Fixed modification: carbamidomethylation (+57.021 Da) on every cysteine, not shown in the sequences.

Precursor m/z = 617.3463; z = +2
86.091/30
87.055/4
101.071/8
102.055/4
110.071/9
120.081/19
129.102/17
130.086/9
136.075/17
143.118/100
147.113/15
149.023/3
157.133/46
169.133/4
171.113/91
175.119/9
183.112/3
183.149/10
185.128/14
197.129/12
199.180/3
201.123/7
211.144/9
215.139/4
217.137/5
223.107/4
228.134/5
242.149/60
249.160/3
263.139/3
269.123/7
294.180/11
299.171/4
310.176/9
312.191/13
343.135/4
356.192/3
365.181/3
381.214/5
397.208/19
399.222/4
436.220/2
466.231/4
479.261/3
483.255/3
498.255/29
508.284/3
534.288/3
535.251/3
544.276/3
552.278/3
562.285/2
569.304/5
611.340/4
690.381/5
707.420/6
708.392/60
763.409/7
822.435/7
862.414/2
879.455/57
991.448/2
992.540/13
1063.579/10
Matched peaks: y1 +K (147.113), y2 +Y (310.176), y3 +S (397.208), y4 +T (498.255), y5 +L (611.340), y6 +P (708.392), y7 +N (822.435), y8 +G (879.455), y9 +I (992.540), y10 +A (1063.579), b2 +GI (171.113), b3 +A (242.149), y1-H2O (129.102), y1-NH3 (130.086), y6-H2O (690.381), b6-H2O (508.284), a2 (143.118), int. IA-CO (157.133), int. PL-CO (183.149), int. IA (185.128), int. LT-H2O (197.129), int. PL (211.144), int. LT (215.139), int. GNP (269.123), int. PLT-H2O (294.180), int. PLT (312.191), int. AIGN (356.192), int. PLTS (399.222), int. PLTSY (562.285), imm(N) (87.055), imm(Y) (136.075)
Sequences that fit:
1. GIAIGNPLTSYK, 99%
Elemental formula: C56H92N14O17
Theoretical neutral mass: 1232.6765 Da
Precursor mass error: +1.3 ppm
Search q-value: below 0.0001
Protein match: Carboxypeptidase (A0A3Q0KTE8)
Species: Schistosoma mansoni
Neutral mass: 1232.678 Da
Order taken from the database: G1-I2

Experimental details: The analysed material came from Schistosoma mansoni. The study maps the proteins of the esophagus and gut of adult Schistosoma mansoni to find vaccine candidates targeted by protective immunity. Dissected esophageal fragments and male heads were compared by shotgun proteomics with the posterior third of the male body, used as a reference proteome for relative quantification. The sample: material: male posterior third (back end); time: adult, 45 days after mouse infection; sex: male. Digestion was done with trypsin.